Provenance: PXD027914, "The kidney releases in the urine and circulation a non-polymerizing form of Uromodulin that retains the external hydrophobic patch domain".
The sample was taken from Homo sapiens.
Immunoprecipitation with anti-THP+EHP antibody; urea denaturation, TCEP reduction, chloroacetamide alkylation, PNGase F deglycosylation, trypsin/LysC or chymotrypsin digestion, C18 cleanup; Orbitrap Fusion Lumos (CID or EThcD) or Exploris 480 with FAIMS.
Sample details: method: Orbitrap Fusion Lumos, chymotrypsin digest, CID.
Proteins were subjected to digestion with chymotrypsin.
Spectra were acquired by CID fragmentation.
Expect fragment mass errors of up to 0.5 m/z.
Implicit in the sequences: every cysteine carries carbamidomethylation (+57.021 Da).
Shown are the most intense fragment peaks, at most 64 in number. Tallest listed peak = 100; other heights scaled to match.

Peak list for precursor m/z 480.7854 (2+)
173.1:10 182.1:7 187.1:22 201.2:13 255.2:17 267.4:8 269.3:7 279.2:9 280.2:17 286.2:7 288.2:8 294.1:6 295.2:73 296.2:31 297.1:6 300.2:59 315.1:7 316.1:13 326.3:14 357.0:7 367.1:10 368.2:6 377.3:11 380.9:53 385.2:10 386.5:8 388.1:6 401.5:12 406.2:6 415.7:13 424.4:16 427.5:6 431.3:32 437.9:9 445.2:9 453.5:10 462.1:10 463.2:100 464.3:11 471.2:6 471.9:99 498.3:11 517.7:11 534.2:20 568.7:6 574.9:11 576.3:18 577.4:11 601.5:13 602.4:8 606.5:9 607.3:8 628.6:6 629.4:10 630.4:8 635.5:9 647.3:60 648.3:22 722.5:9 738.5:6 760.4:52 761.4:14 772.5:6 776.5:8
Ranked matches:
  VTIALHHGL 99%
Modifications: none
Theoretical neutral mass: 959.5553 Da
Mass error: +1.0 ppm
Share of listed intensity explained: 49%
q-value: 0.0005
Observed mass: 959.556 Da
Residues the ladder does not order: G8-L9
Peak identities: 173.1 a2, 201.2 b2, 286.2 a3, 326.3 y3, 367.1 b4-H2O, 380.9 y7^2+, 385.2 b4, 431.3 y8^2+, 463.2 y4, 464.3 y4 13C, 471.9 prec-H2O^2+, 498.3 b5, 576.3 y5, 635.5 b6, 647.3 y6, 648.3 y6 13C, 760.4 y7, 761.4 y7 13C, 772.5 b7